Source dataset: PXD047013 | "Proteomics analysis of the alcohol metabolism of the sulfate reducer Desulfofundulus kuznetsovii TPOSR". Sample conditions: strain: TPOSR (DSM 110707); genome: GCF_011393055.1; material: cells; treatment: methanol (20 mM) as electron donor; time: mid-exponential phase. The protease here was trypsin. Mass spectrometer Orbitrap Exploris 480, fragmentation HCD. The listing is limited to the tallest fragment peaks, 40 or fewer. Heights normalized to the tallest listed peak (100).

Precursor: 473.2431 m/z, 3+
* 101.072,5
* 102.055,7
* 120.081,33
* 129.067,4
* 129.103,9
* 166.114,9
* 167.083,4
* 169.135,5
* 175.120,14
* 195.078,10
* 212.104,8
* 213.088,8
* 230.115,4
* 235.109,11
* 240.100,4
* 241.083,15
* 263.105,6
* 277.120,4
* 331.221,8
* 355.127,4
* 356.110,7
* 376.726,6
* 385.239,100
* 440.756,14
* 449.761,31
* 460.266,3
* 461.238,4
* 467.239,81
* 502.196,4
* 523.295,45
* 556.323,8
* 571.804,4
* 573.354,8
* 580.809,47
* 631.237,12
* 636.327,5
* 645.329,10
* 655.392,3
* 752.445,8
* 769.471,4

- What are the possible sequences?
  QEDFEPVLERR, 0.99

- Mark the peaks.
  175.120 = y1, 331.221 = y2, 166.114 = y2++, 460.266 = y3, 573.354 = y4, 769.471 = y6, 385.239 = y6++, 449.761 = y7++, 523.295 = y8++, 580.809 = y9++, 645.329 = y10++, 556.323 = y4-NH3, 655.392 = y5-NH3, 752.445 = y6-NH3, 376.726 = y6-NH3++, 440.756 = y7-H2O++, 571.804 = y9-H2O++, 636.327 = y10-H2O++, 240.100 = b2-H2O, 241.083 = b2-NH3, 355.127 = b3-H2O, 356.110 = b3-NH3, 502.196 = b4-H2O, 631.237 = b5-H2O, 101.072 = a1, 230.115 = a2, 467.239 = p-H2O+++, 235.109 = internal DF-CO, 263.105 = internal DF, 277.120 = internal FE, 102.055 = E immonium, 120.081 = F immonium

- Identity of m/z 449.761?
  mz=449.761; ion=y7++; description=the last 7 residues (EPVLERR), charge 2+

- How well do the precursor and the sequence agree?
  The calculated m/z comes out at 473.2405, for an error of +5.4 ppm.